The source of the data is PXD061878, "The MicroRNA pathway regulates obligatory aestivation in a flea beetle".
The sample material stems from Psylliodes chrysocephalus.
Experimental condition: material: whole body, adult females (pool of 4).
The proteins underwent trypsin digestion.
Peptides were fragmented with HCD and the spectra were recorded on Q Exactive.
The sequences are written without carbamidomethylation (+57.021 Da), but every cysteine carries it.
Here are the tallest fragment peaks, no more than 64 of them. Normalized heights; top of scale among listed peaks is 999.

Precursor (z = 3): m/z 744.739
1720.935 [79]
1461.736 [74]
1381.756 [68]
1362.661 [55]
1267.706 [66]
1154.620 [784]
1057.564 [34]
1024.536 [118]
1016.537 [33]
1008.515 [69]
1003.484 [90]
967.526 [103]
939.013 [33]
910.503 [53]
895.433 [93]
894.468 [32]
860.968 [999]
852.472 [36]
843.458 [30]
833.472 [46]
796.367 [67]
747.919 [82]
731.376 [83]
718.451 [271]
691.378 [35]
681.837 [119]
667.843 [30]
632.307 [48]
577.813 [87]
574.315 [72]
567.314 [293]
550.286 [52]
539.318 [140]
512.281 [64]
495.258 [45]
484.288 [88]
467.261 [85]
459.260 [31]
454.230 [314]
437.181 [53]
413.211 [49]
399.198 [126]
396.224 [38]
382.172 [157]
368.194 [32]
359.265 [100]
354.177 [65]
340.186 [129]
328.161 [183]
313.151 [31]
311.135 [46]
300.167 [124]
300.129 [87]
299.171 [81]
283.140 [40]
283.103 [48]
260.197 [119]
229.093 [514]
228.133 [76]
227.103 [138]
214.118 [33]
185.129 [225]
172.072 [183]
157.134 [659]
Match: AINGGVPELNIPSHDPYVVIK (confident, 99%)
Theoretical neutral mass: 2231.1950 Da
Cleavages seen: 14 of 20
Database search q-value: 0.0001
From protein: Uncharacterized protein (PSYICH_LOCUS2310, A0A9P0G453)
Residues: 34-54
Labelled peaks: 860.97 y15^2, 1154.62 y10, 157.13 a2, 229.09 int. NGG, 454.23 int. PELN, 567.31 int. PELNI, 718.45 y6, 185.13 b2, 328.16 int. NGGV, 172.07 int. NG, 227.10 int. PE, 340.19 int. PEL, 260.20 y2, 1024.54 y19^2, 967.53 y18^2, 359.27 y3, 484.29 a6, 577.81 y10^2, 747.92 y13^2, 299.17 b3, 1720.94 y15, 228.13 int. IN, 1381.76 y12, 1267.71 y11, 512.28 b6, 910.50 y16^2, 437.18 int. PSHD, 413.21 b5, 833.47 y7, 495.26 b6-17, 691.38 y12^2, 1057.56 y9, 939.01 y17^2, 214.12 int. GGV, 459.26 int. PYVV